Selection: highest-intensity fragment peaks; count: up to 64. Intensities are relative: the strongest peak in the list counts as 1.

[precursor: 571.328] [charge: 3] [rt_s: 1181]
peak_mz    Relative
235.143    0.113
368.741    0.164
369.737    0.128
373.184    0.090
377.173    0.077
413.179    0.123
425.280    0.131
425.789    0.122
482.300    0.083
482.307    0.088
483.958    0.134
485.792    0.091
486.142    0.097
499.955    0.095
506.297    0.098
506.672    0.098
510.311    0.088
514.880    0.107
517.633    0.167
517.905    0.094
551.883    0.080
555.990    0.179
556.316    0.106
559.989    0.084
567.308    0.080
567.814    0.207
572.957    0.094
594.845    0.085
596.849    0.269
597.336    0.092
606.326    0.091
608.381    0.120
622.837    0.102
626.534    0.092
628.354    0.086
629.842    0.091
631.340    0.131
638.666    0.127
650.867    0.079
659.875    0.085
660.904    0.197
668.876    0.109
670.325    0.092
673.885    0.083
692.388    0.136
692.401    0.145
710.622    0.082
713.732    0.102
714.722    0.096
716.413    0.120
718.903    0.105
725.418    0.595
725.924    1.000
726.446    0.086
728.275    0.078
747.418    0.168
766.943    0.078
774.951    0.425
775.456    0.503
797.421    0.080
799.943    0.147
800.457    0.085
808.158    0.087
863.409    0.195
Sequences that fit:
1) YVEKVDELKKKYGI (99%)
Monoisotopic mass: 1710.9556 Da
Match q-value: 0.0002
Organism: Mus musculus
Measured neutral mass: 1710.962 Da
Residues whose order the peaks leave open: V5-E7, K10-I14
Fragment ions: [(608.381, "y5"), (368.741, "y6^2"), (425.280, "y7^2"), (596.849, "y10^2"), (660.904, "y11^2"), (725.418, "y12^2"), (774.951, "y13^2"), (863.409, "b7"), (716.413, "y12-H2O^2"), (235.143, "a2"), (725.924, "y12^2+i"), (775.456, "y13^2+i")]

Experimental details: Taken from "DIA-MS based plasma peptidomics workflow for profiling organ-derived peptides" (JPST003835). Species: Mus musculus. Sample conditions: material: liver; extract: endogenous peptide extract. Prep note: protease digestion skipped. Spectrometer: timsTOF HT.